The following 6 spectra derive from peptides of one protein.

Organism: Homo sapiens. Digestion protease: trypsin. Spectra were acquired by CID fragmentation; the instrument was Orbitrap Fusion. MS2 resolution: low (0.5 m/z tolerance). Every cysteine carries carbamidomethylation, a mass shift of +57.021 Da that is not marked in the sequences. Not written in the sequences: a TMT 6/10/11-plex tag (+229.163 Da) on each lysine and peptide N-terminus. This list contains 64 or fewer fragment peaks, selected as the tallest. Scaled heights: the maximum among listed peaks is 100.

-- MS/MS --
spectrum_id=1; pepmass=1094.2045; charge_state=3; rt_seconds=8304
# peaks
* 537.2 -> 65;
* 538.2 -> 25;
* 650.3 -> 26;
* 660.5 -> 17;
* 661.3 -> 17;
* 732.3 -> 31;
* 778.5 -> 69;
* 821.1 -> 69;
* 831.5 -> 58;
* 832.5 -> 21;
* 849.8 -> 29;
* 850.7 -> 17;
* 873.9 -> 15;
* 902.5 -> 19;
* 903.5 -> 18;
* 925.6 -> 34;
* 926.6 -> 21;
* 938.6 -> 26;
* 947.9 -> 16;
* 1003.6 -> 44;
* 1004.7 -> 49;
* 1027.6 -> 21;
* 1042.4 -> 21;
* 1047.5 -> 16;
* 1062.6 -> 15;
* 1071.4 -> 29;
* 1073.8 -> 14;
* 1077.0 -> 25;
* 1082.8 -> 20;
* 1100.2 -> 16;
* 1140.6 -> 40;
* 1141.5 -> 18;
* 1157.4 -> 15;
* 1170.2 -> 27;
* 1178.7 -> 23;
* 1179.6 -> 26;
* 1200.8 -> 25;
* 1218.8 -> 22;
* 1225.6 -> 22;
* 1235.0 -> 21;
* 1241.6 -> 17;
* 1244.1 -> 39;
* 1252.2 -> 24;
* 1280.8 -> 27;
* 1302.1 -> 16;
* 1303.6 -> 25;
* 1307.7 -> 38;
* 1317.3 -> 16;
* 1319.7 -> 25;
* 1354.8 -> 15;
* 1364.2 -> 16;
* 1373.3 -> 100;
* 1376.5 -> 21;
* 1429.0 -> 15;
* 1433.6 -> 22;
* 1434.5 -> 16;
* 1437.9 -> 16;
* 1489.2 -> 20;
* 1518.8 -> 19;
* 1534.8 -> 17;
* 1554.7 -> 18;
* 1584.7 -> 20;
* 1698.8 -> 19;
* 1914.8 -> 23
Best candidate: EEMIVATSQTSQYGGDLTNTFGAIQYAR [0.99]
Assigned peaks:
537.2,y4
538.2,y4 M+1
650.3,y5
732.3,b4
778.5,y7
831.5,b5
832.5,b5 M+1
873.9,y16^2+
902.5,b6
925.6,y8
926.6,y8 M+1
1003.6,b7
1140.6,y10
1141.5,y10 M+1
1178.7,b20^2+
1218.8,b9
1225.6,y23^2+
1241.6,y11
1252.2,b21^2+
1280.8,b22^2+
1319.7,b10
1354.8,y12
1534.8,b12

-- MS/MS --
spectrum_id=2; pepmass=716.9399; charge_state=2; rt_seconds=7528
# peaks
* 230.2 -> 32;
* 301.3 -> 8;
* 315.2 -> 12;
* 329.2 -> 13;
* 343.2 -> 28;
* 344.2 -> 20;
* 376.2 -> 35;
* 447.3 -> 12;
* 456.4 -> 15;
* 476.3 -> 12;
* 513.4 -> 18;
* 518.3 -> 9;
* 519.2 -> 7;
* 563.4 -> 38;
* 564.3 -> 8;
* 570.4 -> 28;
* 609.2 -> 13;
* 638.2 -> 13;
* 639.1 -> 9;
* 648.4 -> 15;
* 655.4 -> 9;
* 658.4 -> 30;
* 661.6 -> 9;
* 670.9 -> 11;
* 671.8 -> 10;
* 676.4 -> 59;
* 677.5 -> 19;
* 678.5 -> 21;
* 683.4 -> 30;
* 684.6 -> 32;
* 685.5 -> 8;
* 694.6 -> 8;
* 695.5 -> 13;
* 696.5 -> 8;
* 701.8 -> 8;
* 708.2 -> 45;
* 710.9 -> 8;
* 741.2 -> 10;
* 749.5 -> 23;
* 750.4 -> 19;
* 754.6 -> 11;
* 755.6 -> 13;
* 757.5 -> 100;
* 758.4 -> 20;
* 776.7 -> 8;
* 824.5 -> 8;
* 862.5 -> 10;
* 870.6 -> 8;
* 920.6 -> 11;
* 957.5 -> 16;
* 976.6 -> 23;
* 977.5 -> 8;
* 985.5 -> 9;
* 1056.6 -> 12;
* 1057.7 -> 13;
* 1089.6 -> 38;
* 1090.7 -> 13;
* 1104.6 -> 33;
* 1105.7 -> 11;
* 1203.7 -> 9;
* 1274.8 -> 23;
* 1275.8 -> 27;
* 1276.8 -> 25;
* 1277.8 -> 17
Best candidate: VFSIPFHK [0.99]
Assigned peaks:
301.3,a1
329.2,b1
376.2,y1
476.3,b2
513.4,y2
563.4,b3
564.3,b3 M+1
648.4,a4
658.4,b4-18
676.4,b4
677.5,b4 M+1
708.2,precursor-18^2+
755.6,b5-18
757.5,y4
758.4,y4 M+1
870.6,y5
920.6,b6
957.5,y6
1057.7,b7
1104.6,y7
1105.7,y7 M+1

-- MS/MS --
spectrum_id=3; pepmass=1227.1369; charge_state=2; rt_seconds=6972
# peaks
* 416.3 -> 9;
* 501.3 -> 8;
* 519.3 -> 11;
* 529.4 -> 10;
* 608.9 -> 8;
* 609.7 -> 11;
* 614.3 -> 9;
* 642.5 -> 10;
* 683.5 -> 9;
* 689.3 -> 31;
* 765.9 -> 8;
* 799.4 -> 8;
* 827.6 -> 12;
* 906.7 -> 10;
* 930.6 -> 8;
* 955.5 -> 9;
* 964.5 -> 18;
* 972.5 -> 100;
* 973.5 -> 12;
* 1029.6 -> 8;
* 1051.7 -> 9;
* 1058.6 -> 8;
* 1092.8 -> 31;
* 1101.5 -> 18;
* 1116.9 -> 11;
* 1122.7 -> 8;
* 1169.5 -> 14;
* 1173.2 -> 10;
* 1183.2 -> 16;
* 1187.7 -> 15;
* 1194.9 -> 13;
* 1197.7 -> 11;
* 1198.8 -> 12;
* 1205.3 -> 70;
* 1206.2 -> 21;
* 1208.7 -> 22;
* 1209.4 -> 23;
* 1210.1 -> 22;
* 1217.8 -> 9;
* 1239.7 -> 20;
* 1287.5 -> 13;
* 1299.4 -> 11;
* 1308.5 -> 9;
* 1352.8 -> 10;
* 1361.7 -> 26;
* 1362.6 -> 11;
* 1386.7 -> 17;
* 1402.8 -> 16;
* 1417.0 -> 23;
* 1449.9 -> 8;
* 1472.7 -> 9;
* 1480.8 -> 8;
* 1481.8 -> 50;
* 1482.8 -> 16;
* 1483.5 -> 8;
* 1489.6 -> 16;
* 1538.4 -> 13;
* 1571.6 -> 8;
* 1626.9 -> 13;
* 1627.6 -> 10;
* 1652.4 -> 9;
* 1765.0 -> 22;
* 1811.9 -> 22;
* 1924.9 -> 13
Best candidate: EGILGQHQFLEGPEGIENTR [0.99]
Assigned peaks:
416.3,b2
519.3,y4
529.4,b3
614.3,y5-18 or a4
642.5,b4
689.3,y6
799.4,a6
827.6,b6
906.7,y16^2+
955.5,y9-17
964.5,b7
972.5,y9
973.5,y9 M+1
1092.8,b8
1101.5,y10
1239.7,b9
1352.8,b10
1361.7,y12
1362.6,y12 M+1
1472.7,y13-17
1481.8,b11
1482.8,b11 M+1
1489.6,y13
1626.9,y14
1765.0,b14
1811.9,y16
1924.9,y17

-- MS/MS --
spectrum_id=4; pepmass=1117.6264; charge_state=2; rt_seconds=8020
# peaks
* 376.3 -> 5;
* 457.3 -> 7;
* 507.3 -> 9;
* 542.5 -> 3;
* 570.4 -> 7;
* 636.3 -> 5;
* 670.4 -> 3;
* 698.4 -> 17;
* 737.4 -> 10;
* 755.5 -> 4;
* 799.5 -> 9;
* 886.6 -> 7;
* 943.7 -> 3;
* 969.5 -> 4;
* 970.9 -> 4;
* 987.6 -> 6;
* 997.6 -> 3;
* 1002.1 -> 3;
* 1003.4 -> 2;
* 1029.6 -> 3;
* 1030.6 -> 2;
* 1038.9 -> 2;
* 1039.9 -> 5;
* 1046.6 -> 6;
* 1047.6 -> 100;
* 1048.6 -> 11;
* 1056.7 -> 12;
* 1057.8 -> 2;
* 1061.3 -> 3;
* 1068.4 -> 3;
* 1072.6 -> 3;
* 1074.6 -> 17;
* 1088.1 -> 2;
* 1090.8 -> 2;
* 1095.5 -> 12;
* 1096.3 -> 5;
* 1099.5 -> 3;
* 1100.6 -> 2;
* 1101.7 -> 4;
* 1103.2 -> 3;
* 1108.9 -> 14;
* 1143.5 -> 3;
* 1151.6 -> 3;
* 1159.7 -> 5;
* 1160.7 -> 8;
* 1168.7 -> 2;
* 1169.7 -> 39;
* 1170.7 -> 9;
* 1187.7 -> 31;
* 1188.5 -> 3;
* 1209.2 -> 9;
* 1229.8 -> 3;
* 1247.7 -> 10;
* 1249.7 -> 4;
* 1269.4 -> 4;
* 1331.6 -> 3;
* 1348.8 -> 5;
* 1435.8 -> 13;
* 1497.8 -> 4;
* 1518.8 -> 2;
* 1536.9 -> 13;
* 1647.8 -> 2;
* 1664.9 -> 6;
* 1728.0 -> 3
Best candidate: LNLQTSTSIPNVTEMK [0.99]
Assigned peaks:
376.3,y1
457.3,b2
507.3,y2
542.5,a3
570.4,b3
636.3,y3
670.4,a4
698.4,b4
737.4,y4
799.5,b5
886.6,b6
969.5,b7-18
987.6,b7
1029.6,y7-18
1046.6,a8
1047.6,y7
1048.6,y7 M+1
1056.7,b8-18
1057.8,b8-18 M+1
1074.6,b8
1108.9,precursor-18^2+
1159.7,a9
1160.7,y8
1169.7,b9-18
1187.7,b9
1188.5,b9 M+1
1229.8,y9-18
1247.7,y9
1348.8,y10
1435.8,y11
1497.8,b12
1518.8,y12-18
1536.9,y12
1647.8,y13-17
1664.9,y13
1728.0,b14

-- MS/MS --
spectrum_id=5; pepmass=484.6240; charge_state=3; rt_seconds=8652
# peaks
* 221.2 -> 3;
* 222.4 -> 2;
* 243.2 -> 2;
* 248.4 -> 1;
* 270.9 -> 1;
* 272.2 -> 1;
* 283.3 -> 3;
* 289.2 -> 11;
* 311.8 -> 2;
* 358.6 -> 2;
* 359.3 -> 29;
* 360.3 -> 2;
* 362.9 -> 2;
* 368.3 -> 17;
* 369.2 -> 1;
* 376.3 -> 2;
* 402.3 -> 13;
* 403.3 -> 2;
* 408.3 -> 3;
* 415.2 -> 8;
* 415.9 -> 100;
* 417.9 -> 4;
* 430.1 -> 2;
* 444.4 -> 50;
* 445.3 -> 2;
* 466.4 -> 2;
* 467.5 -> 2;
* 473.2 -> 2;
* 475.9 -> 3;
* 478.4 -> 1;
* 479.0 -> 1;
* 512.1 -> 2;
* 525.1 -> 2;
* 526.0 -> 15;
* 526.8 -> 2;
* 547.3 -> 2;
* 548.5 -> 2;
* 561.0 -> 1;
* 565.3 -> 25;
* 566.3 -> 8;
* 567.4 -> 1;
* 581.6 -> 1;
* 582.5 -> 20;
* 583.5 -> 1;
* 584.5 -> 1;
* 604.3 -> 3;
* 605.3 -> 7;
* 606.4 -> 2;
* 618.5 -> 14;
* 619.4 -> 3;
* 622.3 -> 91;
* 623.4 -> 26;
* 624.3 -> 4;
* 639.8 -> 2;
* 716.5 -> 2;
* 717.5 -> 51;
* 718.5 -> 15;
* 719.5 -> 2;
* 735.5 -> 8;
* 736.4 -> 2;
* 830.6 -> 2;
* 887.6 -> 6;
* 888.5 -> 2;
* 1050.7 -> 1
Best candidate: FGIAVLGYLNR [0.99]
Assigned peaks:
283.3,y4^2+
289.2,y2
359.3,b5^2+
368.3,y6^2+
402.3,y3
403.3,y3 M+1
415.9,b6^2+
417.9,y7^2+
444.4,b7^2+
526.0,b8^2+
565.3,y4
566.3,y4 M+1
582.5,b9^2+
605.3,y5-17
606.4,y5-17 M+1
618.5,b4
619.4,b4 M+1
622.3,y5
623.4,y5 M+1
717.5,b5
718.5,b5 M+1
735.5,y6
736.4,y6 M+1
887.6,b7

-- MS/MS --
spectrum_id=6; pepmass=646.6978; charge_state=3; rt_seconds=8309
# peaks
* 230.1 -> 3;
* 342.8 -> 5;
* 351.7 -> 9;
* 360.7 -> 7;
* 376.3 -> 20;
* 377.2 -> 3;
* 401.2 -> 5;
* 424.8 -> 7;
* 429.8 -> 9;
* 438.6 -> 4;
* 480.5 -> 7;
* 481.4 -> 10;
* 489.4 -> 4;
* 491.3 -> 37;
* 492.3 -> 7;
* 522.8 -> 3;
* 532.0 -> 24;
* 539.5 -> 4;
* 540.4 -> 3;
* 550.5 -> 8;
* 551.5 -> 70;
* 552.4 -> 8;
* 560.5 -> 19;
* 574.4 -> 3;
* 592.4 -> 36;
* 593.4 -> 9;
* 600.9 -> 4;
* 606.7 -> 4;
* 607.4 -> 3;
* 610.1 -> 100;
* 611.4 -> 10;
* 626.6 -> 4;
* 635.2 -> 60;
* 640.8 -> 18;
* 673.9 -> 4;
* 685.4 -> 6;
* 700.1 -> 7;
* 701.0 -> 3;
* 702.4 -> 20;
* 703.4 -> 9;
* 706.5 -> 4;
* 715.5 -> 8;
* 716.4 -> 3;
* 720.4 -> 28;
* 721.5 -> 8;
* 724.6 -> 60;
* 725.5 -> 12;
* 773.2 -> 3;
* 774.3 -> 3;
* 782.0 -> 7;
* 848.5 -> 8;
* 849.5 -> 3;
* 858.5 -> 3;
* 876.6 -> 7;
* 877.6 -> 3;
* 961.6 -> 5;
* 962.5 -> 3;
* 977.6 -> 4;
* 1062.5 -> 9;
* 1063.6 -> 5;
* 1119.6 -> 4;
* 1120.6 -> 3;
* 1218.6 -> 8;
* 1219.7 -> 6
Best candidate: NPLMYLTGVQTDK [0.99]
Assigned peaks:
376.3,y1
377.2,y1 M+1
429.8,y6-18^2+
481.4,b6^2+
489.4,y7^2+
491.3,y2
492.3,y2 M+1
522.8,b7-18^2+
532.0,b7^2+
551.5,b8-18^2+
560.5,b8^2+
574.4,y3-18
592.4,y3
593.4,y3 M+1
600.9,b9-18^2+
610.1,b9^2+
640.8,precursor-18^3+
673.9,b10^2+
685.4,b4
702.4,y4-18
715.5,b11-18^2+
720.4,y4
721.5,y4 M+1
724.6,b11^2+
782.0,b12^2+
848.5,b5
849.5,b5 M+1
858.5,y6-18
876.6,y6
877.6,y6 M+1
961.6,b6
962.5,b6 M+1
977.6,y7
1062.5,b7
1063.6,b7 M+1
1119.6,b8
1120.6,b8 M+1
1218.6,b9
1219.7,b9 M+1

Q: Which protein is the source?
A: Integrin alpha-2 (ITGA2, P17301).

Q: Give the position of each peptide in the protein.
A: LNLQTSTSIPNVTEMK (95-110), EEMIVATSQTSQYGGDLTNTFGAIQYAR (233-260), FGIAVLGYLNR (307-317), EGILGQHQFLEGPEGIENTR (534-553), VFSIPFHK (780-787), NPLMYLTGVQTDK (1001-1013).

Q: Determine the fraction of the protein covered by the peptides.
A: Sequence coverage is 8% (96 of 1181 residues).